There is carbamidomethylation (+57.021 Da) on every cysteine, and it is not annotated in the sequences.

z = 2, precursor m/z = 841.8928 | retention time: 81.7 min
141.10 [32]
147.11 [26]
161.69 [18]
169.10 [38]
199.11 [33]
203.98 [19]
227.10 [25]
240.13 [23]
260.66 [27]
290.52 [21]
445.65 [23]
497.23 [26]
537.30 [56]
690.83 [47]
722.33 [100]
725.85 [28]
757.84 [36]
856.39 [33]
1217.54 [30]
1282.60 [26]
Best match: APAPEM[+15.9949]TIM[+15.9949]GDYNLK (probable, 90%)
PTMs: oxidation on M6 and oxidation on M9 | Error: +1.1 ppm | Matched intensity: 68% | Protein's organism: Bdellovibrio bacteriovorus | Observed mass: 1681.771 Da
Interpreted peaks:
141.10 [32] [a2]
147.11 [26] [y1]
161.69 [18] [unknown]
169.10 [38] [b2]
199.11 [33] [unknown]
203.98 [19] [unknown]
227.10 [25] [internal PE]
240.13 [23] [b3]
260.66 [27] [unknown]
290.52 [21] [unknown]
445.65 [23] [unknown]
497.23 [26] [unknown]
537.30 [56] [y4]
690.83 [47] [unknown]
722.33 [100] [y12²⁺]
725.85 [28] [y13-CH4SO²⁺]
757.84 [36] [y13²⁺]
856.39 [33] [y7]
1217.54 [30] [y10]
1282.60 [26] [y11-CH4SO]

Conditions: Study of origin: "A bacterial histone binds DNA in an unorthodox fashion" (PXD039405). Conditions of this sample: organism: Bdellovibrio bacteriovorus; material: cells; extract: whole cell extract; method: Q Exactive, HCD, 120 min gradient. Enzyme: trypsin. The spectra were recorded with HCD fragmentation.